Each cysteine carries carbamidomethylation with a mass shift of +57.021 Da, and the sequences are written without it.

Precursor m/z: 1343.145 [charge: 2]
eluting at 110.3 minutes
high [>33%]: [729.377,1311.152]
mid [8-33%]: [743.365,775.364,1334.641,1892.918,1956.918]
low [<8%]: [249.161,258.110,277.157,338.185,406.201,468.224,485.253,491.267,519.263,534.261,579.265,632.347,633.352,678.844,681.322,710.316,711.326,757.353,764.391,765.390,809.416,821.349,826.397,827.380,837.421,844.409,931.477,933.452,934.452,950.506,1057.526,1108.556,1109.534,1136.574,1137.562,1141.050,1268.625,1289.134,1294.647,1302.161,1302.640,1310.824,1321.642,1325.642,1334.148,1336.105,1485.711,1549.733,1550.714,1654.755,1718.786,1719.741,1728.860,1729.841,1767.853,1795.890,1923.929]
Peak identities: 338.19 -> y2+ +YR | 485.25 -> y3+ +F | 729.38 -> y5+ +PF | 844.41 -> y6+ +D | 1549.73 -> y12+ | 775.36 -> y12++ | 277.16 -> b2+ +YL | 406.20 -> b3+ +E | 534.26 -> b4+ +Q | 837.42 -> b7+ +FGV | 950.51 -> b8+ +I | 1136.57 -> b10+ +AD | 1956.92 -> b17+ | 468.22 -> y3-NH3+ | 826.40 -> y6-H2O+ | 827.38 -> y6-NH3+ | 743.37 -> y12-CH4SO++ | 1892.92 -> b17-CH4SO+ | 249.16 -> a2+ | 1311.15 -> precursor-CH4SO++ | 1334.15 -> precursor-H2O++ | 1334.64 -> precursor-NH3++ | 258.11 -> int. EQ
Candidate: YLEQFGVIADEATTM(ox)RDPFFYR
How sure: 99%
Chemical formula: C123H177N29O37S | Calculated monoisotopic mass: 2684.2581 Da | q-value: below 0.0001 | Neutral mass: 2684.275 Da | Residues whose order the peaks leave open: Y1-L2, F5-V7, A9-D10, E11-R16, P18-F19, Y21-R22

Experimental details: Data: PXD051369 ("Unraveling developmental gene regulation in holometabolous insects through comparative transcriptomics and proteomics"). Sample: Bombyx mori. The proteins had been digested by trypsin. Spectra were acquired by HCD fragmentation; the instrument was Orbitrap Exploris 480.